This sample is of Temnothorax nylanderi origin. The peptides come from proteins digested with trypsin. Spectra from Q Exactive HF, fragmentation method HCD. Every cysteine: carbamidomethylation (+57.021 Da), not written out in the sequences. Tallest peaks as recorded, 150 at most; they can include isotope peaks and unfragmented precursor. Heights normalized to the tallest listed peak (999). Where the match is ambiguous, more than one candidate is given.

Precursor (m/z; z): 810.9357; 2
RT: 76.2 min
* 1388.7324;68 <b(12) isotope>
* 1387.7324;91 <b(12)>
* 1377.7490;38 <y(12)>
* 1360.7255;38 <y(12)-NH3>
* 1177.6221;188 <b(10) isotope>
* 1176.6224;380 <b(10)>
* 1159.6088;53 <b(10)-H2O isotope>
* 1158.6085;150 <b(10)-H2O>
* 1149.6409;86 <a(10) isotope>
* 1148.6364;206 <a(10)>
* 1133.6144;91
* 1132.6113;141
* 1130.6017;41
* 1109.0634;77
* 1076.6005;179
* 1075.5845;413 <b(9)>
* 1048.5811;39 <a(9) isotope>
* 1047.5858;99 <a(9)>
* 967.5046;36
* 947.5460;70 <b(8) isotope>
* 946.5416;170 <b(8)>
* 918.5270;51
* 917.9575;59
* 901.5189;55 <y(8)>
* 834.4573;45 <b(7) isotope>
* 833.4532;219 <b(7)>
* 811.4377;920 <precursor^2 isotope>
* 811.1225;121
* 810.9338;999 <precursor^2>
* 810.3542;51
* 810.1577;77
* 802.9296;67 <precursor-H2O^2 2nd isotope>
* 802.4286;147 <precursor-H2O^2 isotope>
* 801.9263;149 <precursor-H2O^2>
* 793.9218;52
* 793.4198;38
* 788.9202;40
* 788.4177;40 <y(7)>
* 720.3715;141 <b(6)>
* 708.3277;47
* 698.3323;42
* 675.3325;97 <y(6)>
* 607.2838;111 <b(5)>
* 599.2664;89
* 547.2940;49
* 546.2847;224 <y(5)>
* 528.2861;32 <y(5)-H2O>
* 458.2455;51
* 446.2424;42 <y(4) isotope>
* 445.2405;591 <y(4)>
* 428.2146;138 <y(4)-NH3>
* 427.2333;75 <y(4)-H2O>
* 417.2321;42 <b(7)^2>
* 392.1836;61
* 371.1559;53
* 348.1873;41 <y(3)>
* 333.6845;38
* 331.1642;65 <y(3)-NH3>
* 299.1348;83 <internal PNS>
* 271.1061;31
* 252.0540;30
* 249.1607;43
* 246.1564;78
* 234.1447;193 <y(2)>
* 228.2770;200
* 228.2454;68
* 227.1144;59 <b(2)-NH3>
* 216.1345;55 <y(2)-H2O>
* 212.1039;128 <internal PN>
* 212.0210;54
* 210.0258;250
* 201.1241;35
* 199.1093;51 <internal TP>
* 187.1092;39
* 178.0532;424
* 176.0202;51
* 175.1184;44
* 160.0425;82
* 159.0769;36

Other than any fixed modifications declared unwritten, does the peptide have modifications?
Nope.

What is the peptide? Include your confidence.
* SRSFEILLETPNSK [99%]

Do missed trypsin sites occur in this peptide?
Missed cleavages: 1; C-terminal to R2.

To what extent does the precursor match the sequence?
The error is +3.1 ppm relative to the theoretical m/z of 810.9332.

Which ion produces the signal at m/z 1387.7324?
Ion b(12) is the peak at m/z 1387.7324: the first 12 residues (SRSFEILLETPN), charge 1+.

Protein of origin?
Apolipophorins (LOC112453878, A0A6J1PMU0, Temnothorax curvispinosus), residues 1001 to 1014 (shared; other genes: 1).